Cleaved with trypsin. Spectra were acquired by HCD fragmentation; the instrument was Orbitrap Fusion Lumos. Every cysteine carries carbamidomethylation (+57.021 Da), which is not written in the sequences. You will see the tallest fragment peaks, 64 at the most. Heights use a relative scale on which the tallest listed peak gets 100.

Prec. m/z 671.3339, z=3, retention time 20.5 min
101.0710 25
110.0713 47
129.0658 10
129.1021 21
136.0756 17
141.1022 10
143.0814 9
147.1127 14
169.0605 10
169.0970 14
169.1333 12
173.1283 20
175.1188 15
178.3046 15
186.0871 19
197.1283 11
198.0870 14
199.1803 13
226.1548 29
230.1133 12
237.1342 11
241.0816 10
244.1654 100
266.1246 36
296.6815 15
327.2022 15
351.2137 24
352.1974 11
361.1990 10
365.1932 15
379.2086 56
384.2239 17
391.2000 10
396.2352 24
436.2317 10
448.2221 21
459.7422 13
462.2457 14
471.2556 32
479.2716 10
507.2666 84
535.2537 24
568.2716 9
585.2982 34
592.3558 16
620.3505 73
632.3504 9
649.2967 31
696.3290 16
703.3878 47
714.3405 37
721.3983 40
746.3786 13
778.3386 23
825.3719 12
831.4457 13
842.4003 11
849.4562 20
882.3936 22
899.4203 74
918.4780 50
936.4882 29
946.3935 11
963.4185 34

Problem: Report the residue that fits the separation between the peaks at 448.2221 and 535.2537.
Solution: The distance between the peaks is 87.0316, which fits the residue mass of serine (S), 87.0320.

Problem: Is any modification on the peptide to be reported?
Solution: Yes, this peptide has oxidation on M17.

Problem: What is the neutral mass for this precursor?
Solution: 2010.980 Da, from (m/z − 1.00728) × 3.

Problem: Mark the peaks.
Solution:
ion	m/z
Imm-Q	101.0710
Imm-H	110.0713
y1-H2O	129.1021
b2	143.0814
y1	147.1127
internal-GQ	186.0871
y2-H2O	226.1548
internal-TQ	230.1133
internal-VH	237.1342
y2	244.1654
internal-HQ	266.1246
y3-CH4SO	327.2022
a4	351.2137
b7-H2O^2	352.1974
b7^2	361.1990
internal-VHQ	365.1932
b4	379.2086
y4-CH4SO	384.2239
y3	391.2000
internal-AVHQ	436.2317
y4	448.2221
b9-H2O^2	459.7422
y5-CH4SO	471.2556
a5	479.2716
b5	507.2666
y5	535.2537
y6-CH4SO	585.2982
a6	592.3558
b6	620.3505
y6	649.2967
b7-H2O	703.3878
y7-CH4SO	714.3405
b7	721.3983
y7	778.3386
b8-H2O	831.4457
y8-CH4SO	842.4003
b8	849.4562
y9-CH4SO	899.4203
b9-H2O	918.4780
b9	936.4882
y9-NH3	946.3935
y9	963.4185

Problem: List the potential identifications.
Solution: {"AAVHQLTQSLGQENSGM(ox)PK": 0.99}

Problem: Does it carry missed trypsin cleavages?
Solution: No, none.

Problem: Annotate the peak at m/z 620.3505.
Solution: The ion at m/z 620.3505 is b6, corresponding to the first 6 residues (AAVHQL), charge 1+.

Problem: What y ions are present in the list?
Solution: y1, y2, y3, y4, y5, y6, y7 and y9.